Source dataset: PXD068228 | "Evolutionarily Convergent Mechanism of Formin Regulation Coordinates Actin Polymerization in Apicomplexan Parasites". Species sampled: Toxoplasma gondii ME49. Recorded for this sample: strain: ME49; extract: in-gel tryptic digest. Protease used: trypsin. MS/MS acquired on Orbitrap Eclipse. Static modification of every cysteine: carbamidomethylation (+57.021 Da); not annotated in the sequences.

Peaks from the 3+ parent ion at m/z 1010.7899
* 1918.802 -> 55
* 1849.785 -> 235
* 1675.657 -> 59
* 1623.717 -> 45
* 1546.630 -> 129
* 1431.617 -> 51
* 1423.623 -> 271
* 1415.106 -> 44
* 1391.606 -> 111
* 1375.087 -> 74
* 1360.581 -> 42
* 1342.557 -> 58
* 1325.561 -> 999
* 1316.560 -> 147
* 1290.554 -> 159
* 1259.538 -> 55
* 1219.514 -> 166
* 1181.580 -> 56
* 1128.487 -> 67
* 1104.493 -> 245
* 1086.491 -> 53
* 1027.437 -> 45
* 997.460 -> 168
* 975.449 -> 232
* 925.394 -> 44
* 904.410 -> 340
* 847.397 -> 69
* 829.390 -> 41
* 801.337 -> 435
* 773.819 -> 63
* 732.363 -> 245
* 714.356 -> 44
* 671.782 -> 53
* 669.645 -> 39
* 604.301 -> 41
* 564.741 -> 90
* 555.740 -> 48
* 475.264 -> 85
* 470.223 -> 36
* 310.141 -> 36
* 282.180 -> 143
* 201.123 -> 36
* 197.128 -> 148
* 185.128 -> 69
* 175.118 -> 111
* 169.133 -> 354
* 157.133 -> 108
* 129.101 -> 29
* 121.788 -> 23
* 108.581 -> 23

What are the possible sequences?
ALPVPSSEREDPETMTADEAGDQETQAR (almost certain, 99%)

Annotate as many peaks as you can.
1325.56 is y24++, 169.13 is internal PV-CO, 904.41 is y8, 1423.62 is y26++, 1104.49 is y10, 732.36 is y6, 1849.79 is y17, 975.45 is y9, 1219.51 is y11, 1290.55 is y12, 197.13 is internal PV, 1316.56 is y24-H2O++, 282.18 is b3, 175.12 is y1, 1391.61 is y13, 157.13 is a2, 475.26 is y4, 1375.09 is y25++, 185.13 is b2, 847.40 is y7, 1181.58 is b11, 1086.49 is y10-H2O, 925.39 is y17++, 714.36 is y6-H2O, 1415.11 is y26-NH3++, 604.30 is y5